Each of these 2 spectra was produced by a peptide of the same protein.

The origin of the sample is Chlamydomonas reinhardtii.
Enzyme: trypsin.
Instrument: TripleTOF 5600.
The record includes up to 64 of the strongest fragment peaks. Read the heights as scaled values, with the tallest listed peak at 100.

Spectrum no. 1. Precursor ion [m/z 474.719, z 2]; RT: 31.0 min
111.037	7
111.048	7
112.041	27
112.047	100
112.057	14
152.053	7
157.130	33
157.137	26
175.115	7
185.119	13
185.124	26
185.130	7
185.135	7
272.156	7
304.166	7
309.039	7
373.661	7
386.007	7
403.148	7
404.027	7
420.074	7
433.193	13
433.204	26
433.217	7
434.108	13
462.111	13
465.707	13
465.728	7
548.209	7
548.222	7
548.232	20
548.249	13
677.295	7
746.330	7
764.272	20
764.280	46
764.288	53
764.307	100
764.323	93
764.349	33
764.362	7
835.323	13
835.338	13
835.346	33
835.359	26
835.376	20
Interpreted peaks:
mz,ion
304.17,y2
433.20,y3
548.23,y4
764.31,y6
835.35,y7
185.13,b2
272.16,b3
157.14,a2
465.71,prec-H2O++
403.15,internal-ASED
Top hit: LASEDEER
Probability correct: 99%

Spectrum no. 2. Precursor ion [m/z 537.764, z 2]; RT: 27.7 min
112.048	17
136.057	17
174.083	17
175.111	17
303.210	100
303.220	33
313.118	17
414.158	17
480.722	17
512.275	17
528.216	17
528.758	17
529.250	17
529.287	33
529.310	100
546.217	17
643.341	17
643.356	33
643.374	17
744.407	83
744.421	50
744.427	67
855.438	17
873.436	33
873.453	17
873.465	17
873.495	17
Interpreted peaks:
mz,ion
303.21,y2
529.31,y4
643.36,y5
744.41,y6
873.44,y7
546.22,b5
512.28,y4-NH3
855.44,y7-H2O
313.12,b3-H2O
414.16,b4-H2O
528.76,prec-H2O++
529.25,prec-NH3++
Top hit: NSETNPEKR
Probability correct: 99%

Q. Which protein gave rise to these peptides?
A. Chlorophyll a-b binding protein CP29 (Lhcb4, Q93WD2).

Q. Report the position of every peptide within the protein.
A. NSETNPEKR (203-211), LASEDEER (223-230).

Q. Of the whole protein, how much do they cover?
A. That is 17 of 280 residues, so 6%.